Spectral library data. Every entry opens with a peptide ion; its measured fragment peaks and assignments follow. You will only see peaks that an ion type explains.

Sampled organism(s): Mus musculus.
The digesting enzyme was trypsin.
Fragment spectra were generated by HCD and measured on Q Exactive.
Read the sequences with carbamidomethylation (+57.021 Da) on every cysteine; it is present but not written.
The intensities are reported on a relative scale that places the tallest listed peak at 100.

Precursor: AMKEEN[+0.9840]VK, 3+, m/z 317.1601
<72.082, 41.3> = V immonium
<84.045, 2.8> = E-H2O immonium
<84.082, 32.8> = K-NH3 immonium
<104.053, 15.2> = M immonium
<129.103, 100.0> = y1-H2O
<130.087, 14.6> = y1-NH3
<147.113, 32.6> = y1
<175.090, 9.1> = a2
<228.171, 8.2> = y2-H2O
<246.182, 32.8> = y2
<356.110, 3.0> = internal EEN[+0.9840]-H2O
<361.208, 2.4> = y3
<365.685, 3.3> = y6-NH3++
<374.123, 3.0> = internal EEN[+0.9840]
<374.198, 5.1> = y6++
<439.718, 5.8> = y7++
<490.248, 2.4> = y4
<502.215, 6.9> = internal KEEN[+0.9840]
<601.286, 3.7> = y5-H2O
<619.295, 10.2> = y5
<747.388, 3.8> = y6
Certainty: 99%

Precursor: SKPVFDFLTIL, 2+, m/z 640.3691
<120.081, 55.8> = F immonium
<132.102, 44.7> = y1
<169.134, 12.8> = internal PV-CO
<187.145, 57.3> = internal LT-CO
<197.129, 20.8> = internal PV
<198.125, 12.8> = b2-H2O
<215.139, 42.1> = internal LT
<216.135, 69.8> = b2
<245.187, 72.3> = y2
<344.197, 17.0> = internal PVF
<459.224, 61.9> = internal PVFD
<509.277, 23.4> = b9-H2O++
<559.326, 11.8> = b5
<606.295, 35.2> = internal PVFDF
<674.351, 24.2> = b6
<821.426, 38.5> = b7
<934.502, 34.9> = b8
<1017.543, 100.0> = b9-H2O
<1035.557, 61.5> = b9
Certainty: 99%